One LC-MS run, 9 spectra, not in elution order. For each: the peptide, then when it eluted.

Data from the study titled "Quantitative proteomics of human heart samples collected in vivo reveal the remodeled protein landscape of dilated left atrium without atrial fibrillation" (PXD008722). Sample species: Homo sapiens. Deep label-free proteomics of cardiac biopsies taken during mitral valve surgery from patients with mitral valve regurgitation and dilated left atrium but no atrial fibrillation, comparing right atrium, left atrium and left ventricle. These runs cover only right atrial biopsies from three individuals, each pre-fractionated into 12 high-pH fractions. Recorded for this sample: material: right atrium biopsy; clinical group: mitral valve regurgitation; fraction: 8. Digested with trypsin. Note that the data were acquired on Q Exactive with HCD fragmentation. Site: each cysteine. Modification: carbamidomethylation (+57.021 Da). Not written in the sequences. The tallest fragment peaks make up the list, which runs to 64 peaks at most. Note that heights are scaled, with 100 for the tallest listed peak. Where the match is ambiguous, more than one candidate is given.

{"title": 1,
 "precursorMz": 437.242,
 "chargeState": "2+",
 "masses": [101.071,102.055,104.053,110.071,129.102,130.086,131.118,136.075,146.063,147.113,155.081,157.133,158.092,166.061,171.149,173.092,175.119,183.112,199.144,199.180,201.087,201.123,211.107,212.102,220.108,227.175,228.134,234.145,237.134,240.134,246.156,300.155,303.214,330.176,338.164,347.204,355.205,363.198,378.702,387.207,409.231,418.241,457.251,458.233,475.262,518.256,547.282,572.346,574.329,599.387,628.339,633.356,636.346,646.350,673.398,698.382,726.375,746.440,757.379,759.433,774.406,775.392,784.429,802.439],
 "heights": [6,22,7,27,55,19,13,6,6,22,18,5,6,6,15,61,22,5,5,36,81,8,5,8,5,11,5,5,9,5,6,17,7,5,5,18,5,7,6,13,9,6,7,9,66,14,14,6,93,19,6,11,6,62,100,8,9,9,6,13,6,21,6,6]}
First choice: AEVVQTAR (confident, 99%)
Annotated peaks: 673.40 is y6, 574.33 is y5, 201.09 is b2, 475.26 is y4, 173.09 is a2, 175.12 is y1, 102.06 is imm E, 347.20 is y3, 300.16 is b3, 171.15 is internal VV-28, 458.23 is y4-17, 457.25 is y4-18, 101.07 is imm Q, 784.43 is y7-18, 158.09 is y1-17, 246.16 is y2, 802.44 is y7, 199.14 is internal VV, 228.13 is internal VQ, 330.18 is y3-17
tR = 9.0 min

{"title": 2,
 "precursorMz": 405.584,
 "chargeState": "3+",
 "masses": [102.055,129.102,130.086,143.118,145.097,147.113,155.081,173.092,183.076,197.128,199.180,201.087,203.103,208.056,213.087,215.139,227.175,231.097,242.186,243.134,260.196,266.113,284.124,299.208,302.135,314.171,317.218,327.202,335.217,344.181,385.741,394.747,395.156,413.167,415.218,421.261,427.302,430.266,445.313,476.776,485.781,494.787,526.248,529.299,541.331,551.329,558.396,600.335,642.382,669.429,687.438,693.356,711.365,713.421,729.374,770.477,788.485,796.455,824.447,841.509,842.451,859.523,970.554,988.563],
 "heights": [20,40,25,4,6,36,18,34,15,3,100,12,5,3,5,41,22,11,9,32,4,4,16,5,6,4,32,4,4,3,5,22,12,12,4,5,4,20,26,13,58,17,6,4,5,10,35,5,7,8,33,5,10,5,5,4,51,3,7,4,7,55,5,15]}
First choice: LLEATELKGIK (confident, 99%)
Annotated peaks: 199.18 is a2, 485.78 is y9-18^2, 859.52 is y8, 788.49 is y7, 215.14 is internal LE-28, 129.10 is y1-18, 147.11 is y1, 558.40 is y5, 173.09 is internal AT, 687.44 is y6, 243.13 is internal LE, 317.22 is y3, 445.31 is y4, 130.09 is y1-17, 394.75 is y7^2, 227.18 is b2, 430.27 is y8^2, 102.06 is imm E, 155.08 is internal AT-18, 494.79 is y9^2, 284.12 is internal EAT-18, 988.56 is y9, 183.08 is internal EA-18, 201.09 is internal EA, 231.10 is internal TE, 551.33 is y10^2, 242.19 is y2-18, 669.43 is y6-18, 302.14 is internal EAT, 145.10 is internal AT-28, 421.26 is y8-18^2, 970.55 is y9-18, 203.10 is internal TE-28, 299.21 is y3-18, 385.74 is y7-18^2, 213.09 is internal TE-18, 335.22 is y6-18^2, 415.22 is internal LEAT, 770.48 is y7-18, 260.20 is y2, 314.17 is internal LEA, 427.30 is y4-18, 841.51 is y8-18, 344.18 is internal TEL
tR = 30.6 min

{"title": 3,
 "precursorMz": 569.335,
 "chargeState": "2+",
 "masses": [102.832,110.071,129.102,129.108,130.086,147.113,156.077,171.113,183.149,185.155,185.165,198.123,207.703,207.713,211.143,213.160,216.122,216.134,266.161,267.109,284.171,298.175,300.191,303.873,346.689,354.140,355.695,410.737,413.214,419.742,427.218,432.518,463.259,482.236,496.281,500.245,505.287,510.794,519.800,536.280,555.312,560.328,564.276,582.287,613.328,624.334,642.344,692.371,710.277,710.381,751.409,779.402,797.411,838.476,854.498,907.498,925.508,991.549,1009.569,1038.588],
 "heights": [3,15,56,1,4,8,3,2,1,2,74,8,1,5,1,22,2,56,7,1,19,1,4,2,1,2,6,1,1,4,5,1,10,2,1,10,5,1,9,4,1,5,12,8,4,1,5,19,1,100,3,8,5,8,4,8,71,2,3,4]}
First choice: VISKPISEHK (confident, 99%)
Annotated peaks: 710.38 is y6, 185.17 is a2, 925.51 is y8, 216.13 is internal SK, 129.10 is y1-18, 213.16 is b2, 284.17 is y2, 692.37 is y6-18, 110.07 is imm H, 564.28 is internal PISEH, 500.25 is y4, 463.26 is y8^2, 519.80 is y9^2, 907.50 is y8-18, 198.12 is internal SK-18, 147.11 is y1, 838.48 is y7, 266.16 is y2-18, 355.70 is y6^2, 427.22 is internal PISE, 560.33 is precursor-18^2, 300.19 is b3, 854.50 is b8, 1038.59 is y9, 130.09 is y1-17, 613.33 is y5, 419.74 is y7^2, 991.55 is b9, 482.24 is y4-18, 354.14 is internal SEH, 510.79 is y9-18^2, 413.21 is y3, 183.15 is internal PI-28, 496.28 is b9^2, 211.14 is internal PI, 267.11 is internal EH, 298.18 is internal PIS, 410.74 is y7-18^2, 346.69 is y6-18^2
tR = 6.4 min

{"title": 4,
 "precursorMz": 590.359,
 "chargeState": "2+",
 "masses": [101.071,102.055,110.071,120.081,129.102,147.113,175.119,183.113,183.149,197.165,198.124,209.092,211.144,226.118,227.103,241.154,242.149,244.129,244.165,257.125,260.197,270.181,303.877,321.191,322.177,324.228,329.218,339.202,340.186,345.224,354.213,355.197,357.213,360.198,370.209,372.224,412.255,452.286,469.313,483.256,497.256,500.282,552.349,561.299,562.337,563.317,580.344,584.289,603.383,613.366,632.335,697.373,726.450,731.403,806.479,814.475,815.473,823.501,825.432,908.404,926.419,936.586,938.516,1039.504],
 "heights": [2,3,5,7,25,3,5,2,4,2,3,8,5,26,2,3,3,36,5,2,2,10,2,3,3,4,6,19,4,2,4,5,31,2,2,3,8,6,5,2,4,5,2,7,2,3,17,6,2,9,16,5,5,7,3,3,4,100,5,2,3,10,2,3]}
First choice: DKIPLLQQPK (confident, 99%)
Annotated peaks: 823.50 is y7, 244.13 is b2, 357.21 is b3, 226.12 is b2-18, 129.10 is y1-18, 339.20 is b3-18, 580.34 is internal PLLQQ, 936.59 is y8, 613.37 is y5, 412.26 is y7^2, 329.22 is a3, 452.29 is internal PLLQ, 500.28 is y4, 726.45 is y6, 211.14 is internal IP, 244.17 is y2, 355.20 is y3-17, 340.19 is b3-17, 324.23 is internal IPL, 183.15 is internal IP-28, 354.21 is y3-18, 147.11 is y1, 242.15 is internal LQ, 372.22 is y3, 806.48 is y7-17, 257.13 is internal QQ, 101.07 is imm Q, 483.26 is y4-17, 370.21 is internal LQQ, 227.10 is b2-17
tR = 28.1 min

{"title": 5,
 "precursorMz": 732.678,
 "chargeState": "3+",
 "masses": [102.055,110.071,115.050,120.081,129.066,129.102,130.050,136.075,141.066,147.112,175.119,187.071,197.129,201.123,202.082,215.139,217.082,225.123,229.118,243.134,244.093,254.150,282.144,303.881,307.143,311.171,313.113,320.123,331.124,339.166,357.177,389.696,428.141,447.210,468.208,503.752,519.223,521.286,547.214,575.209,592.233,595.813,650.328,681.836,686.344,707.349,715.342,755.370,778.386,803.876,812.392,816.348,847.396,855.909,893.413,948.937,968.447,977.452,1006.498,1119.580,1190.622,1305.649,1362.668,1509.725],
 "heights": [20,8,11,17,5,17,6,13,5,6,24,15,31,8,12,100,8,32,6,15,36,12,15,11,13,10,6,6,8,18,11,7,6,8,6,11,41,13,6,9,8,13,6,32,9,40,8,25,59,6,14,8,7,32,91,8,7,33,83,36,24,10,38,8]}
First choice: ELGGESNFGDALLDAGESMKR (confident, 99%)
Annotated peaks: 215.14 is a2, 893.41 is y8, 1006.50 is y9, 778.39 is y7, 707.35 is y6, 1362.67 is y13, 244.09 is internal GGE, 1119.58 is y10, 977.45 is y19^2, 681.84 is y13^2, 225.12 is b2-18, 855.91 is y16^2, 755.37 is y14^2, 1190.62 is y11, 175.12 is y1, 102.06 is a1, 339.17 is b4-18, 120.08 is imm F, 282.14 is b3-18, 187.07 is internal GE, 243.13 is b2, 812.39 is y15^2, 521.29 is y4, 595.81 is y11^2, 202.08 is internal SN, 503.75 is y9^2, 115.05 is internal GG, 357.18 is b4, 1305.65 is y12, 816.35 is b8-18, 1509.73 is y14, 447.21 is y8^2, 331.12 is internal ESN, 217.08 is internal ES, 948.94 is y18^2, 201.12 is internal LD-28, 847.40 is y16-17^2, 968.45 is y19-18^2, 389.70 is y7^2, 650.33 is y5, 229.12 is internal LD, 468.21 is b5-18, 320.12 is internal FGD, 803.88 is y15-17^2, 313.11 is internal ESN-18, 129.07 is internal AG
tR = 51.9 min

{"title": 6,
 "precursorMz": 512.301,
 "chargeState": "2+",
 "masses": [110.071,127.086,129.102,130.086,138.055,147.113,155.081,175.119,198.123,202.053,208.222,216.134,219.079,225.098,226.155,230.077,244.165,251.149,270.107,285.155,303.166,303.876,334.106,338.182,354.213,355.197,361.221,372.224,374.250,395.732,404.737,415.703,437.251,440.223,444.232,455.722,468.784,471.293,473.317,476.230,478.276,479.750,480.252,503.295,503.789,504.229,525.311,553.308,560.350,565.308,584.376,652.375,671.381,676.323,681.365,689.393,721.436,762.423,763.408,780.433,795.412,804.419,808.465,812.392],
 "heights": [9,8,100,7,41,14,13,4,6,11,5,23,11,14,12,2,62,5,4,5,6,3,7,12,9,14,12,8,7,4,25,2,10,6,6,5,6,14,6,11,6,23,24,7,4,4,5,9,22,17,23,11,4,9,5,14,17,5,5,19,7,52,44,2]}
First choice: SKSHLVQPK (confident, 99%)
Annotated peaks: 129.10 is y1-18, 244.17 is y2, 808.47 is y7, 404.74 is y7^2, 216.13 is b2, 584.38 is y5, 780.43 is b7, 721.44 is y6, 471.29 is y4, 225.10 is internal SH, 147.11 is y1, 355.20 is y3-17, 338.18 is internal SHL, 226.16 is y2-18, 361.22 is y6^2, 652.38 is b6, 437.25 is internal SHLV, 553.31 is b5, 354.21 is y3-18, 110.07 is imm H, 372.22 is y3, 503.30 is precursor-18^2, 130.09 is y1-17, 478.28 is internal HLVQ, 303.17 is b3, 198.12 is b2-18, 440.22 is b4, 468.78 is y8^2, 285.16 is b3-18, 251.15 is internal HL, 763.41 is b7-17, 525.31 is a5, 762.42 is b7-18, 503.79 is precursor-17^2, 395.73 is y7-18^2
Further peaks fit a co-eluting peptide: AM(+15.99)DESVARK (2+, m/z 511.75): 219.08 is b2, 334.11 is b3, 374.25 is y3, 473.32 is y4, 560.35 is y5, 689.39 is y6, 804.42 is y7
tR = 4.7 min

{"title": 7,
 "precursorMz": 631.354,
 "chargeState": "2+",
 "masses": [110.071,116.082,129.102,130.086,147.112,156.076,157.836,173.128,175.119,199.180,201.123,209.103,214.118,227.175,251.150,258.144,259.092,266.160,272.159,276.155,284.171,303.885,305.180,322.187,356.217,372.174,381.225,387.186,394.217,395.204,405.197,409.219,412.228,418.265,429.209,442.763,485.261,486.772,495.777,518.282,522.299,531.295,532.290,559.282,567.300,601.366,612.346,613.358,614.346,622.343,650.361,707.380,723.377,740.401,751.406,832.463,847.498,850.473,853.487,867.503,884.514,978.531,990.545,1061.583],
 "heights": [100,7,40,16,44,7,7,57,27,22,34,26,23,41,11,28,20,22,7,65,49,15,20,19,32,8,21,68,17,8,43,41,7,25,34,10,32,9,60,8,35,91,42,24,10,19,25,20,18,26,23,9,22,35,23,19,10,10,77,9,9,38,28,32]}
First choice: TVAHLQTVQHK (confident, 99%)
Annotated peaks: 110.07 is imm H, 531.30 is y9^2, 853.49 is y7, 495.78 is y8^2, 173.13 is a2, 284.17 is y2, 147.11 is y1, 409.22 is b4, 129.10 is y1-18, 978.53 is b9, 740.40 is y6, 522.30 is b5, 201.12 is b2, 1061.58 is y9, 990.55 is y8, 209.10 is internal AH, 622.34 is precursor-18^2, 612.35 is y5, 751.41 is b7, 650.36 is b6, 266.16 is y2-18, 723.38 is y6-17, 381.23 is a4, 832.46 is b8-18, 322.19 is internal AHL, 394.22 is y3-18, 130.09 is y1-17, 251.15 is internal HL, 850.47 is b8, 486.77 is y8-18^2, 395.20 is y3-17, 272.16 is b3, 412.23 is y3
tR = 8.3 min

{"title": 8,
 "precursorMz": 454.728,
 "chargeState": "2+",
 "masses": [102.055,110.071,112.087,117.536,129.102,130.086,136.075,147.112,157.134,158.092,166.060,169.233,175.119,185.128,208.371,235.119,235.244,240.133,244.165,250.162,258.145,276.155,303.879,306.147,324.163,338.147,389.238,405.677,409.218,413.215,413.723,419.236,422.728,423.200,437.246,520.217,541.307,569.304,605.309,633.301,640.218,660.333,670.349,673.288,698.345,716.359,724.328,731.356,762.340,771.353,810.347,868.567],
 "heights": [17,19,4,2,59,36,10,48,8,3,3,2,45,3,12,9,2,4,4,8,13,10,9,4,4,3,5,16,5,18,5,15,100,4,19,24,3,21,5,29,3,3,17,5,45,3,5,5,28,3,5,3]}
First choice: RM(+15.99)SELEK (probable, 95%)
Annotated peaks: 422.73 is precursor-64^2, 129.10 is y1-18, 147.11 is y1, 698.35 is b6-64, 130.09 is y1-17, 633.30 is b5, 762.34 is b6, 520.22 is b4, 569.30 is b5-64, 102.06 is imm E, 258.15 is y2-18, 276.16 is y2, 389.24 is y3, 605.31 is y5, 112.09 is imm R-17
tR = 1.1 min

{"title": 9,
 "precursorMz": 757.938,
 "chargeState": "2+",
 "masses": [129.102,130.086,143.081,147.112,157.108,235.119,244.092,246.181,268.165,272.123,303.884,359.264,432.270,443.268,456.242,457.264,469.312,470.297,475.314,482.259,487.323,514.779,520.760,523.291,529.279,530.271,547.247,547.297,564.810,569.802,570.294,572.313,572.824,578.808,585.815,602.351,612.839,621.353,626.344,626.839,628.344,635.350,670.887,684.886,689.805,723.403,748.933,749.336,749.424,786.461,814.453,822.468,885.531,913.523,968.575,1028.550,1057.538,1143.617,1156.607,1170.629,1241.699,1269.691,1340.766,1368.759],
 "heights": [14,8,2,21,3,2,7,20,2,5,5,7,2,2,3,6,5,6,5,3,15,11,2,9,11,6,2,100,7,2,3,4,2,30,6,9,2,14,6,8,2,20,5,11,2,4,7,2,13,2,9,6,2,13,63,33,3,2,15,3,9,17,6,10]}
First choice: RFKDPGLVDQLVK (confident, 99%)
Annotated peaks: 547.30 is b4, 968.58 is y9, 1028.55 is b9, 578.81 is b10^2, 147.11 is y1, 635.35 is b11^2, 246.18 is y2, 1269.69 is b11, 1156.61 is b10, 487.32 is y4, 129.10 is y1-18, 749.42 is precursor-17^2, 913.52 is b8, 684.89 is b12^2, 514.78 is b9^2, 1368.76 is b12, 814.45 is b7, 602.35 is y5, 1241.70 is a11, 626.84 is b11-17^2, 130.09 is y1-17, 244.09 is internal DQ, 359.26 is y3, 748.93 is precursor-18^2, 1340.77 is y12-18, 530.27 is b4-17, 470.30 is y4-17, 626.34 is b5-18, 457.26 is b8^2, 469.31 is y4-18, 670.89 is y12-18^2, 482.26 is internal PGLVD, 456.24 is internal LVDQ, 570.29 is b10-17^2, 569.80 is b10-18^2, 885.53 is a8, 786.46 is a7, 432.27 is b3, 268.17 is internal PGL
tR = 33.0 min